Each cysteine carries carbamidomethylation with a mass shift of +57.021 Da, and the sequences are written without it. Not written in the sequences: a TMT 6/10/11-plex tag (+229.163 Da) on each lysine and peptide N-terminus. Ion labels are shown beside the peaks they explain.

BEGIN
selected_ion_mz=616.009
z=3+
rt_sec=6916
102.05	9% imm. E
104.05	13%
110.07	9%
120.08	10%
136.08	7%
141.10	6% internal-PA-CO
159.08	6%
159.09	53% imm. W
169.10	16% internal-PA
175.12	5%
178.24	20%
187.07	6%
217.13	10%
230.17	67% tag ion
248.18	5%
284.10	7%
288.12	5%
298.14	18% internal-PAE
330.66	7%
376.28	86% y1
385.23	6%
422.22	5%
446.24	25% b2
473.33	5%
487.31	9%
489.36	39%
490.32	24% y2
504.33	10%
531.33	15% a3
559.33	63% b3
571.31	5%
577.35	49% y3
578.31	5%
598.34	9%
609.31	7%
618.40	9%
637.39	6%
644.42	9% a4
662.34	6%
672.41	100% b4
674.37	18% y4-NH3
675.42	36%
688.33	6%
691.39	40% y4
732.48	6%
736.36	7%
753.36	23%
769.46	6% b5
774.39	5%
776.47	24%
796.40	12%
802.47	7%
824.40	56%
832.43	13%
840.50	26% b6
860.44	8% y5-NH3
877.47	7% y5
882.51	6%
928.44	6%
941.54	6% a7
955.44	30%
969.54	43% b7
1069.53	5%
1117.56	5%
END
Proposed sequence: SELLPAEWNSNK
Confidence: very high
PTMs: only the fixed ones; Calculated monoisotopic mass: 1845.0038 Da; Bond coverage: 10 of 11; From protein: Proteasome inhibitor PI31 subunit (PSMF1, A0ABI7Z551); Position in protein: 121-132; Stretches of unproven order: S1-E2
Further peaks fit a co-eluting peptide: DYTSGAMLTGELK (3+, m/z 615.33): y2 489.36, b3 609.31, y3 618.40, y4 675.42, b5 753.36, y5 776.47, b6 824.40, b7 955.44

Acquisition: Sample source (organism): Felis catus. Sample details: material: kidney cortex. The digest was prepared with trypsin. Measurements were performed with Orbitrap Fusion Lumos as the instrument.